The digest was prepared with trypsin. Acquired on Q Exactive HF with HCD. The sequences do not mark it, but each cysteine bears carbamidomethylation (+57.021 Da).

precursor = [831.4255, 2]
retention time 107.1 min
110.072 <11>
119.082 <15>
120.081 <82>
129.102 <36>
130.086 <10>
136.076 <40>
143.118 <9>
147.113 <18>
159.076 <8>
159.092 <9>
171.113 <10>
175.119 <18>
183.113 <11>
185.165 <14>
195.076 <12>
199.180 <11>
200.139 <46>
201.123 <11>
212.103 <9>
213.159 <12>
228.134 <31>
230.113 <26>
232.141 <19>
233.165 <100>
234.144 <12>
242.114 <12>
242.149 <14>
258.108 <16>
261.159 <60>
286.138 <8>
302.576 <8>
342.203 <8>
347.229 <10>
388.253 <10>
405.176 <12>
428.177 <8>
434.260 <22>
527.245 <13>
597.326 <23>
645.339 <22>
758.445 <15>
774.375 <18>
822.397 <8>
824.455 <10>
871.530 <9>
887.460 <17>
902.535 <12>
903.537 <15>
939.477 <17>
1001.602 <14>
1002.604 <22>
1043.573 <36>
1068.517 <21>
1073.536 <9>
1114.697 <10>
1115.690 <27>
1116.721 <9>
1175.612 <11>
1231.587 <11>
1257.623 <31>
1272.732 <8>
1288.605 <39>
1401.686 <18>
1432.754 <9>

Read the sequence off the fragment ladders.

The neutral mass calculated from the precursor m/z 831.4255 and charge 2+ is 1660.836 Da.

y ladder, starting at 19.018 for water plus a proton, read from the C-terminus:
y1 147.113: +128.095 = K
y2 234.144: +87.031 = S
y3 347.229: +113.085 = L/I
y4 434.260: +87.031 = S
y5 597.326: +163.066 = Y
y7 824.455: +227.129 = tentatively A + R, or L/I + N, or Q + V, order unknown
y8 939.477: +115.022 = D
y9 1068.517: +129.040 = E
y10 1231.587: +163.070 = Y
y11 1288.605: +57.018 = G
y12 1401.686: +113.081 = L/I
Taking the last y ion from MH+ leaves 260.16 = tentatively F + L/I, order unknown

Partial sequence: <gap 260.16>LGYED<gap 227.129>YSLSK. Leu and Ile weigh the same, so both are written L.

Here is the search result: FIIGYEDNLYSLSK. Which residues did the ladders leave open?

260.16 Da is FI, whose residues add up to 260.152.
227.129 Da is NL, whose residues add up to 227.127.
Whole peptide: calculated 1660.835 Da, measured 1660.836.

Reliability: 0.99
Fragment ions: 120.081 (immonium F), 129.102 (y1-H2O), 130.086 (y1-NH3), 136.076 (immonium Y), 143.118 (int(IG-CO)), 147.113 (y1), 171.113 (int(IG)), 183.113 (int(SL-H2O)), 200.139 (int(NL-CO)), 201.123 (int(SL)), 228.134 (int(NL)), 233.165 (a2), 234.144 (y2), 261.159 (b2), 347.229 (y3), 434.260 (y4), 597.326 (y5), 824.455 (y7), 939.477 (y8), 1068.517 (y9), 1231.587 (y10), 1288.605 (y11), 1401.686 (y12)